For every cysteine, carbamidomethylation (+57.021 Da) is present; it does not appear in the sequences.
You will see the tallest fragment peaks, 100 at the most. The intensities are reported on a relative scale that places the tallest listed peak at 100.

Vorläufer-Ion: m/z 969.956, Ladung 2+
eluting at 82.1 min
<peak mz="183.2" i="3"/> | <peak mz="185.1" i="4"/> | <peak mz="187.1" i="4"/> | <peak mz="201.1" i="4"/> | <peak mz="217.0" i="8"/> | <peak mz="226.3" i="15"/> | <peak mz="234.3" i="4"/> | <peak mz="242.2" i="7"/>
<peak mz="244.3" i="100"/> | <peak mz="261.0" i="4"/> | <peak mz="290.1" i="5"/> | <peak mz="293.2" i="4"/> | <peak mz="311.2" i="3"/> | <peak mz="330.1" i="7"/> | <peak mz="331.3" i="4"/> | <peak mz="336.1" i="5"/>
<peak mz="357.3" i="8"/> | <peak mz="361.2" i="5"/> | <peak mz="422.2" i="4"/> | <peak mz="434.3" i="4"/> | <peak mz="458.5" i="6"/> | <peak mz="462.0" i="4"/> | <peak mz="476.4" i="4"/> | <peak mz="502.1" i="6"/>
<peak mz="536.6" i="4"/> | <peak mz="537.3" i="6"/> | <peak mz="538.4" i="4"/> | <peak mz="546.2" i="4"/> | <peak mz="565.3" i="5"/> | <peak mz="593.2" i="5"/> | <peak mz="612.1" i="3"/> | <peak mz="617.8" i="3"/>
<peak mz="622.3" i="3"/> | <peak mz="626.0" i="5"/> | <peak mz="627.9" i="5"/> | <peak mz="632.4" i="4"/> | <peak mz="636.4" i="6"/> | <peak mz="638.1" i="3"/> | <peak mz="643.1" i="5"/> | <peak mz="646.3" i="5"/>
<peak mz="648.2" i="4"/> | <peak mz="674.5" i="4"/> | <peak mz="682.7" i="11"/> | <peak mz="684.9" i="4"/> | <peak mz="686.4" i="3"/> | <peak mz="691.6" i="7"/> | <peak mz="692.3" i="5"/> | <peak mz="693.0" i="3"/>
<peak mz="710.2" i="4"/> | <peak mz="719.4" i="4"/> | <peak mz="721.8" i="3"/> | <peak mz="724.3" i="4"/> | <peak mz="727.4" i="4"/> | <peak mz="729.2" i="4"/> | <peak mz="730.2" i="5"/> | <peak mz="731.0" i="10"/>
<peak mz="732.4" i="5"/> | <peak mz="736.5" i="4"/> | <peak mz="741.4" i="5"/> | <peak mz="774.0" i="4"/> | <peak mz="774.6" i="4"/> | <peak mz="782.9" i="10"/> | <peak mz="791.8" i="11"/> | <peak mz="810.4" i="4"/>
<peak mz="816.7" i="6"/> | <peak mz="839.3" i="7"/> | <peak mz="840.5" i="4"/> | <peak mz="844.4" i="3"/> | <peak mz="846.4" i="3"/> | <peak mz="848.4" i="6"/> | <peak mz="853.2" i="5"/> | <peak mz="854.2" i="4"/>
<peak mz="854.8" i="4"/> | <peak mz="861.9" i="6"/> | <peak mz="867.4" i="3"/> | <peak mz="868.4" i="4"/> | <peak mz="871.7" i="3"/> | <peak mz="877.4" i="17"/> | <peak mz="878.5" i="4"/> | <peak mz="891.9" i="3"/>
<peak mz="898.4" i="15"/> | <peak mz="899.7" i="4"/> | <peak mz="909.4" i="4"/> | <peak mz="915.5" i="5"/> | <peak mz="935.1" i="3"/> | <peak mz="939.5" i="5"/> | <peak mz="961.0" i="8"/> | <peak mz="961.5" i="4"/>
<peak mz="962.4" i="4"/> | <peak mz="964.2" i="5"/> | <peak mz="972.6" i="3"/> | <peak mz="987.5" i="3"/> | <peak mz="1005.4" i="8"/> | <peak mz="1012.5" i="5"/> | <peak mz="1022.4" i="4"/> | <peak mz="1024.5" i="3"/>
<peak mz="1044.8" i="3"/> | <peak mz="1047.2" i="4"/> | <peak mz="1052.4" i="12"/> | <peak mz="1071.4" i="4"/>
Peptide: SELQSFLEHMTVDTSSK, secure
Mods: none | Elemental formula: C82H131N21O31S | Cleavages seen: 7 of 16 | Precursor neutral mass: 1937.897 Da
Fragment matches: y2 at 234.3, b3 at 330.1, y4 at 422.2, y5 at 537.3, y6 at 636.4, b6 at 692.3, y8 at 868.4, b9 at 1071.4

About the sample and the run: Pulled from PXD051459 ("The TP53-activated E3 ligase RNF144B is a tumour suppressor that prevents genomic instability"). Source organism: Mus musculus. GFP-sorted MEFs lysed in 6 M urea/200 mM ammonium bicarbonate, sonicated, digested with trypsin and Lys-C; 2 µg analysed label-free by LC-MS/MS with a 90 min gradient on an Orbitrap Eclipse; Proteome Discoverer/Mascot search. Sample conditions: material: oncogene-expressing (E1A, HRas G12V) mouse embryonic fibroblasts; genotype: Rnf144b knockdown (shRNA); medium: DMEM with 10% FBS. enzyme=trypsin. Instrument used: Orbitrap Eclipse. Fragmentation used: HCD. Fragment tolerance: 0.5 m/z.